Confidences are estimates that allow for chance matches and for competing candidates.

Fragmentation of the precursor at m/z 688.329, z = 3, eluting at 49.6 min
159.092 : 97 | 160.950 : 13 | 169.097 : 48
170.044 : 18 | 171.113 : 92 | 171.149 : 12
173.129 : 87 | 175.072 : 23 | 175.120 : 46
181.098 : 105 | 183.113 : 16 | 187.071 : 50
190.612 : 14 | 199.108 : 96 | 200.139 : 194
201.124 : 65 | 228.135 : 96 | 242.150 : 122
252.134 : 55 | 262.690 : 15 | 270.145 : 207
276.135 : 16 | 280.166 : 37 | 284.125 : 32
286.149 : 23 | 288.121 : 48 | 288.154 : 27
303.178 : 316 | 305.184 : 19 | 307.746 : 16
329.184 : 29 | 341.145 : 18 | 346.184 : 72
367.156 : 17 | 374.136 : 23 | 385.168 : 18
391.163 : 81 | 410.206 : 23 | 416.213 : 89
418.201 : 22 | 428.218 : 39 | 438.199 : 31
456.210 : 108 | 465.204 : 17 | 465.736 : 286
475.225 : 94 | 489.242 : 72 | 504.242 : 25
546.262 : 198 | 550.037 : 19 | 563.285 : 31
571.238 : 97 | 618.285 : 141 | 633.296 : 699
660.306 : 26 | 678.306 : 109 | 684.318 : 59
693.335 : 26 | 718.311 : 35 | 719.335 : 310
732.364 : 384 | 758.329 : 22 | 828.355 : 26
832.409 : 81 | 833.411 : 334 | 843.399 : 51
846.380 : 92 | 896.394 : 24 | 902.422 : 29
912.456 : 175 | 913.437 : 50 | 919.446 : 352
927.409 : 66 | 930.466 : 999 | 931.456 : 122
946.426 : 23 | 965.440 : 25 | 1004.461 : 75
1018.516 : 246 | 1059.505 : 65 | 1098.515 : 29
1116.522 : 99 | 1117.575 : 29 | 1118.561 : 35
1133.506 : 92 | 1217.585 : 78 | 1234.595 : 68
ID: SSIQFDPATGEPTVSAENGR
Chance of being right: 99%
Runners-up: none
PTMs: none
Monoisotopic mass: 2061.9603 Da
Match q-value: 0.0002
Neutral mass: 2061.965 Da
Residues the ladder does not order: P7-A8, N18-G19
Fragment ions:
  930.466 y9+
  633.296 y6+
  732.364 y7+
  833.411 y8+
  465.736 y9++
  270.145 b3-H2O+
  546.262 y5+
  912.456 y9-H2O+
  242.150 IQ internal
  678.306 b6+
  456.210 PATGE internal
  181.098 PT-H2O internal
  1116.522 y11+
  199.108 PT internal
  475.225 y4+
  171.113 PT-CO internal
  1133.506 b11+
  416.213 b4+
  173.129 SI-CO internal
  391.163 QFD internal
  1217.585 y12+
  1004.461 b10+
  346.184 y3+
  201.124 SI internal
  1059.505 y10+
  684.318 y14-H2O++
  913.437 y9-NH3+
  187.071 GE internal
  288.121 TGE internal
  169.097 PA internal
  175.120 y1+
  284.125 DPA internal
  563.285 b5+
  1098.515 y11-H2O+
  329.184 SIQ internal
  288.154 b3+
  693.335 y14++
  660.306 b6-H2O+
  504.242 IQFD internal
  175.072 b2+
  758.329 b7-NH3+
  183.113 SI-H2O internal
  276.135 QF internal

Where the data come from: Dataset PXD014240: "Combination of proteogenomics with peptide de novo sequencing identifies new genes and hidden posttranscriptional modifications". The sample comes from Sordaria macrospora. Sample details: strain: R19027 (wild type); genotype: wild type; genome: PRJNA391581; material: mycelium; time: 7 days; medium: BMM liquid medium; method: trypsin digestion, pH 8. Protease: trypsin.